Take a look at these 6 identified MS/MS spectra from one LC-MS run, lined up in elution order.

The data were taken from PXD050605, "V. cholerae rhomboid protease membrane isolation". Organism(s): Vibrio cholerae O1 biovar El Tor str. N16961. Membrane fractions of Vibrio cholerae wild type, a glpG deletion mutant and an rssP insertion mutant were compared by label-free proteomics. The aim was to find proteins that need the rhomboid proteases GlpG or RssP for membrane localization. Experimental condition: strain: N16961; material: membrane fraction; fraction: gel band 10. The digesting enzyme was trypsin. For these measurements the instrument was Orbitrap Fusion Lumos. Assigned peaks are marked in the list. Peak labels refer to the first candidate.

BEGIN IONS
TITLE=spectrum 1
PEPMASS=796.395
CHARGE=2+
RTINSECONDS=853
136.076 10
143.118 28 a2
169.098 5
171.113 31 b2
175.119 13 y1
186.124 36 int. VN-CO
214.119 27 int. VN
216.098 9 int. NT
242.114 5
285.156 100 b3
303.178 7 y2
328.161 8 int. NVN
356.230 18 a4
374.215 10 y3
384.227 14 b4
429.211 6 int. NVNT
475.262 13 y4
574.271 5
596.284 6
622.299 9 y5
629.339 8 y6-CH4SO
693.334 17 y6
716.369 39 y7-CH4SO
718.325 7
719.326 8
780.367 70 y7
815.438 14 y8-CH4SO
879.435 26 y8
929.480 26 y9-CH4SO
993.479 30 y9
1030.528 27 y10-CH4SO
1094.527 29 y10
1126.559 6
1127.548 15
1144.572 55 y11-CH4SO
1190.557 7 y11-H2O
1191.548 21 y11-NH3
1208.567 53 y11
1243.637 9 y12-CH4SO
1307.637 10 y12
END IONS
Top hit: AVNVNTNVSAM(ox)TAQR
Estimated confidence: 99%
Could also be: none found
Calculated monoisotopic mass: 1590.7784 Da
Explained intensity: 92%

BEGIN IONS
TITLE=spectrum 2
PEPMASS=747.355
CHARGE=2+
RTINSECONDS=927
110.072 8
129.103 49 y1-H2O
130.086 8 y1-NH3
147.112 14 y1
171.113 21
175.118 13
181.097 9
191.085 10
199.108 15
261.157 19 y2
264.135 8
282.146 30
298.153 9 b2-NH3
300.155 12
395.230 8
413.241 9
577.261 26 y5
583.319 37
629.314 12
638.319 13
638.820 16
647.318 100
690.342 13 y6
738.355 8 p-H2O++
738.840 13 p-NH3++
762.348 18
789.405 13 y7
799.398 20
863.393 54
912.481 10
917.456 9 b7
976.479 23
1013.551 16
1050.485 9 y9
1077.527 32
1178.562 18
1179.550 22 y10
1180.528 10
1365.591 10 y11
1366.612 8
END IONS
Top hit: KWEC(cam)TVISNDNK
Estimated confidence: 99%
Could also be: none found
Calculated monoisotopic mass: 1492.6980 Da
Explained intensity: 30%

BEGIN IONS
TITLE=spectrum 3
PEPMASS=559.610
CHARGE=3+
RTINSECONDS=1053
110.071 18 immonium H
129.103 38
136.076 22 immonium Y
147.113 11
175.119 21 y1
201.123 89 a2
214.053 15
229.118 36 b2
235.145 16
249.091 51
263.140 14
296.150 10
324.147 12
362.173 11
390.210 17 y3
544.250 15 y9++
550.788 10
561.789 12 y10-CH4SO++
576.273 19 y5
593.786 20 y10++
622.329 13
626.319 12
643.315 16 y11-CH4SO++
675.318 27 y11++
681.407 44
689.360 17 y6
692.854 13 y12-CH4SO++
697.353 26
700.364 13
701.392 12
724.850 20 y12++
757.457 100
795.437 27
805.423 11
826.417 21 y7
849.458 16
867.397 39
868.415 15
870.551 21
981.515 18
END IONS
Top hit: DIVYVNM(ox)HLADSQR
Estimated confidence: 90%
Could also be: none found
Calculated monoisotopic mass: 1675.7988 Da
Explained intensity: 41%

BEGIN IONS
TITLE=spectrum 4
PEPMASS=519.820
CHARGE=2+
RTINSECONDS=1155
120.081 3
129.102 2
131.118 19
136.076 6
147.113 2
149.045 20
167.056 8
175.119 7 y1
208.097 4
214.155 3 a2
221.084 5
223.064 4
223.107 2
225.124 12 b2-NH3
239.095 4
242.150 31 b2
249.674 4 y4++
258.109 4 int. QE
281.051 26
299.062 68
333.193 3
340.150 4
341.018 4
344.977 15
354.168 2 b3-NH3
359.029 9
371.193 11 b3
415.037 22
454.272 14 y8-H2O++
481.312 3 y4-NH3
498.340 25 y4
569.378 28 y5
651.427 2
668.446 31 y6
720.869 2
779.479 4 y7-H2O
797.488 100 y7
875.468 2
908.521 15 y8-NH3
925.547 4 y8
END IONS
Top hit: LQEVAPLIR
Estimated confidence: 99%
Could also be: none found
Calculated monoisotopic mass: 1037.6233 Da
Explained intensity: 56%

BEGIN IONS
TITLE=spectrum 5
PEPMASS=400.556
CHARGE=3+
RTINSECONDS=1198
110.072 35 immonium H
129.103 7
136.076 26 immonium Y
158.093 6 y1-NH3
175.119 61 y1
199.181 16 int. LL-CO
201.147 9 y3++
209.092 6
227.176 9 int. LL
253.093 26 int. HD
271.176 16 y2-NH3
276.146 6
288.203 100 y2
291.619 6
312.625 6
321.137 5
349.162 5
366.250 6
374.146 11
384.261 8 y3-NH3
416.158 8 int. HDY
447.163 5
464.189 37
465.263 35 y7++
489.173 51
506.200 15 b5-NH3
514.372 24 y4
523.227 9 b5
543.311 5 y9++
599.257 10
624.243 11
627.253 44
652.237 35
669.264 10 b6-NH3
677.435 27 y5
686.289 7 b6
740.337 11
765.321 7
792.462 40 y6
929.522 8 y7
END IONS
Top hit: NGVHDYLLIR
Estimated confidence: 99%
Could also be: none found
Calculated monoisotopic mass: 1198.6459 Da
Explained intensity: 65%

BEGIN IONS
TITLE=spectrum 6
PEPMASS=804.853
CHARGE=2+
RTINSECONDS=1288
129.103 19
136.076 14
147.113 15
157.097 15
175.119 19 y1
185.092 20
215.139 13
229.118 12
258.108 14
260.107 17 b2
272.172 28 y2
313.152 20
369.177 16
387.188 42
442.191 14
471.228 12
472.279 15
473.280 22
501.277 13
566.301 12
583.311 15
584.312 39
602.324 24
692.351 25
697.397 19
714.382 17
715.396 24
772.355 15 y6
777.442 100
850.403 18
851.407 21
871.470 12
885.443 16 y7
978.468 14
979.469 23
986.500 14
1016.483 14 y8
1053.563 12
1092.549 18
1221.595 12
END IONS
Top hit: MQWM(ox)MLQQDEPR
Estimated confidence: 90%
Could also be: none found
Calculated monoisotopic mass: 1607.6895 Da
Explained intensity: 14%